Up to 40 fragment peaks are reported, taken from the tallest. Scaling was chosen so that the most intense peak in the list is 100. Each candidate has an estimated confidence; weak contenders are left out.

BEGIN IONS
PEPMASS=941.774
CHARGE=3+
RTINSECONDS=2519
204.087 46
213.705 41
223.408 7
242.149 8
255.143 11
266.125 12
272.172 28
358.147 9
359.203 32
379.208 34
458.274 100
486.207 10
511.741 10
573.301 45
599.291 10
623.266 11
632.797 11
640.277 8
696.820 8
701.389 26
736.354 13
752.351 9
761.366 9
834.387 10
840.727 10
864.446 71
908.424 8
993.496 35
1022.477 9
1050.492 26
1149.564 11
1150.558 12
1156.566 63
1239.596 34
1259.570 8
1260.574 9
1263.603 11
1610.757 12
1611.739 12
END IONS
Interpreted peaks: {"y2": 272.172, "y3": 359.203, "y4": 458.274, "y5": 573.301, "y6": 701.389, "y7": 864.446, "y8": 993.496, "y9": 1156.566, "b2": 242.149, "b3": 379.208, "b5": 599.291, "b6": 736.354, "b8": 1050.492, "b9": 1149.564, "b10": 1263.603, "b11^2": 696.820, "b13^2": 834.387, "y2-NH3": 255.143, "y10-CH4SO": 1239.596, "b12-NH3^2": 752.351, "internal-QH": 266.125, "internal-QHGY": 486.207, "b9 M+1": 1150.558}
Top hit: IQHGYHQWVNEQM(ox)YEYKDVSPR
Estimated probability: 0.99
Bonds covered: 16 of 21
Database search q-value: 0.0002
Protein: C-type lectin domain-containing protein (DPMN_099189, A0A9D4LDG9)
Organism: Dreissena polymorpha
Observed mass: 2822.300 Da

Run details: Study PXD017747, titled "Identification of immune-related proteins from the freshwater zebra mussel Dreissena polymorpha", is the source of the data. Sample from Dreissena polymorpha. Proteolytic enzyme: trypsin. For these measurements the instrument was Q Exactive HF.